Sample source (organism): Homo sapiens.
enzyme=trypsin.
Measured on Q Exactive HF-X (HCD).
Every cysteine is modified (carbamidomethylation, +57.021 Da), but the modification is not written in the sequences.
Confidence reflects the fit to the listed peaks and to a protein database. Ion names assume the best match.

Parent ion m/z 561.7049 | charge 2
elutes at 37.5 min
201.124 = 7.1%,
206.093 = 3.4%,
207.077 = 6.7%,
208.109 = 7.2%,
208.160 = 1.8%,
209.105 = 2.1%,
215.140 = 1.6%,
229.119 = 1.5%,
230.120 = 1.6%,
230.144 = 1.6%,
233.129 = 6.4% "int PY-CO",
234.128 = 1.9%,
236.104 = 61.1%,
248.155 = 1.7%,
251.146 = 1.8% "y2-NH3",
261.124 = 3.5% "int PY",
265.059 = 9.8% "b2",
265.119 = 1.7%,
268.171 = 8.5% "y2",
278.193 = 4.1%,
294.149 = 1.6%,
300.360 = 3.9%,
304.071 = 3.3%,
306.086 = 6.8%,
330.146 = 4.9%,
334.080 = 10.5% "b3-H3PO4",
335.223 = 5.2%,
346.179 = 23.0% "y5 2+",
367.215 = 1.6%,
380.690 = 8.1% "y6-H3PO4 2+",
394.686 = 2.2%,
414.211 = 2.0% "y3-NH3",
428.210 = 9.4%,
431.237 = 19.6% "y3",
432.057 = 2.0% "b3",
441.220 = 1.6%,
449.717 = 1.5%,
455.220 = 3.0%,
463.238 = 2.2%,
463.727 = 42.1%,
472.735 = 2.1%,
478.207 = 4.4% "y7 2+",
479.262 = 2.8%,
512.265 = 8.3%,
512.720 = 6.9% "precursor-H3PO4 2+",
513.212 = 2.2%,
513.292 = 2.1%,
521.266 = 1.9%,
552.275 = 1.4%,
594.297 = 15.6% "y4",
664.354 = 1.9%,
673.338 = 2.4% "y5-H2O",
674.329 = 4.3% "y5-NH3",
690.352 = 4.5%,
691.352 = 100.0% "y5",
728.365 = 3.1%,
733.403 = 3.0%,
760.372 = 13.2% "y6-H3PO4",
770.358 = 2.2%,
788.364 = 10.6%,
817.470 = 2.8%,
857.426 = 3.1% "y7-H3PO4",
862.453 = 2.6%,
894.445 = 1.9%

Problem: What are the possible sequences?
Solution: S(ph)PS(ph)PYYSR(+6) 99%

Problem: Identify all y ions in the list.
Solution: y2, y3, y4, y5 and y7.

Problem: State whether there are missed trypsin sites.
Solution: Zero.

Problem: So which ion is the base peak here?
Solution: m/z 691.352 is due to y5, that is, the last 5 residues (PYYSR), charge 1+.

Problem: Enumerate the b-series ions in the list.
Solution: b2 and b3.